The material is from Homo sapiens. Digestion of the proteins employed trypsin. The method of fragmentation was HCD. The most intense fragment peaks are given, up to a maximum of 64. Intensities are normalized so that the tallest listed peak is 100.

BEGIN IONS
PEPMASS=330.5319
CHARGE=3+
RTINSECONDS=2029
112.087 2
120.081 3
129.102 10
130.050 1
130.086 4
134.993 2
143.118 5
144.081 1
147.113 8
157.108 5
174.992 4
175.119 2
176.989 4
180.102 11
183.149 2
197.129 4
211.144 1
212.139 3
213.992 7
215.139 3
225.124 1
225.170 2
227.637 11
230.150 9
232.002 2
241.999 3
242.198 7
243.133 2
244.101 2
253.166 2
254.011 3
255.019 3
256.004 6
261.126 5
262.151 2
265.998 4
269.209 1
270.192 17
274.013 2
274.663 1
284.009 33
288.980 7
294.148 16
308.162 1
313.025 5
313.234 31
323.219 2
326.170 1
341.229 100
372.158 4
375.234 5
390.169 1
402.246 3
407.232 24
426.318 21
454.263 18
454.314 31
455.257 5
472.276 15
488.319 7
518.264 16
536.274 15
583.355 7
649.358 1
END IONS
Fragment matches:
147.113 → y(1)
294.148 → y(2)
407.232 → y(3)
536.274 → y(4)
649.358 → y(5)
270.192 → b(2)
341.229 → b(3)
454.314 → b(4)
583.355 → b(5)
129.102 → y(1)-18
130.086 → y(1)-17
230.150 → y(2)-64
472.276 → y(4)-64
518.264 → y(4)-18
253.166 → b(2)-17
323.219 → b(3)-18
242.198 → a(2)
313.234 → a(3)
426.318 → a(4)
215.139 → internal LE-28
225.124 → internal LE-18
243.133 → internal LE
261.126 → internal LM(ox)
372.158 → internal ELM(ox)-18
390.169 → internal ELM(ox)
112.087 → imm(R-17)
Proposed sequence: RLALELM(ox)K (confidence 99%)
Modified residues: oxidation on M7
Formula: C43H80N12O12S
Theoretical neutral mass: 988.5739 Da